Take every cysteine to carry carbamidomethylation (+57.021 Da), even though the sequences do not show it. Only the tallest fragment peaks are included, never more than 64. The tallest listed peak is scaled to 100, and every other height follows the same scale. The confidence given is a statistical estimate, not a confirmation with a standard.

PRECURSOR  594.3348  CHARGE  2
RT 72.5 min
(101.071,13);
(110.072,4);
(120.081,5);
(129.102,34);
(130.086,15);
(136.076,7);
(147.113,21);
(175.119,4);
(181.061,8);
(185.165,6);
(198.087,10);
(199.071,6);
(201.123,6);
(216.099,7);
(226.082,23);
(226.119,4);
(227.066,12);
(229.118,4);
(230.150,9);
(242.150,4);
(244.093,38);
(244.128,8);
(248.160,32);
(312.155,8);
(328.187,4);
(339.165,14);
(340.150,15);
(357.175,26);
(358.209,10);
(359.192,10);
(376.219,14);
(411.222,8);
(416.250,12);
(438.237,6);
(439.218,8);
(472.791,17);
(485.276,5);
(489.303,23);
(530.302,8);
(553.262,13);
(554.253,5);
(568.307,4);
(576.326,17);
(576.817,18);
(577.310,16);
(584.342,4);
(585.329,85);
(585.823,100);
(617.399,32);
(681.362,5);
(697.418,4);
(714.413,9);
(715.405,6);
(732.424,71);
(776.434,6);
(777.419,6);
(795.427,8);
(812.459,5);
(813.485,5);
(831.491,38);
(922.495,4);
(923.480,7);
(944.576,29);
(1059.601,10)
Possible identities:
- QDLVDKLQTK	very strong
Modified residues: none
Formula: C51H90N14O18
Backbone bonds with an ion: 9 of 9
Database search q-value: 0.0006
Specificity: one end was not made by the enzyme
Peak assignments: {"101.071": "a(1)", "129.102": "y(1)-H2O", "130.086": "y(1)-NH3", "147.113": "y(1)", "201.123": "DL-CO internal", "216.099": "a(2)", "226.082": "b(2)-H2O", "227.066": "b(2)-NH3", "229.118": "DL internal", "230.150": "y(2)-H2O", "242.150": "LQ internal", "244.093": "b(2)", "244.128": "DK internal", "248.160": "y(2)", "328.187": "DLV internal", "339.165": "b(3)-H2O", "340.150": "b(3)-NH3", "357.175": "b(3)", "358.209": "y(3)-H2O", "359.192": "y(3)-NH3", "376.219": "y(3)", "416.250": "y(7)++", "438.237": "b(4)-H2O", "439.218": "b(4)-NH3", "472.791": "y(8)++", "489.303": "y(4)", "530.302": "y(9)++", "553.262": "b(5)-H2O", "585.329": "precursor-H2O++", "585.823": "precursor-NH3++", "617.399": "y(5)", "681.362": "b(6)-H2O", "714.413": "y(6)-H2O", "732.424": "y(6)", "795.427": "b(7)-NH3", "813.485": "y(7)-H2O", "831.491": "y(7)", "922.495": "b(8)-H2O", "923.480": "b(8)-NH3", "944.576": "y(8)", "1059.601": "y(9)"}

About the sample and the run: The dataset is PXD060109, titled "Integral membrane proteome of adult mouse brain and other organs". Sampled organism(s): Mus musculus. Conditions of this sample: genotype: wild type; material: skeletal muscle; extract: integral membrane fraction (carbonate-extracted); time: adult. The proteins had been digested by trypsin.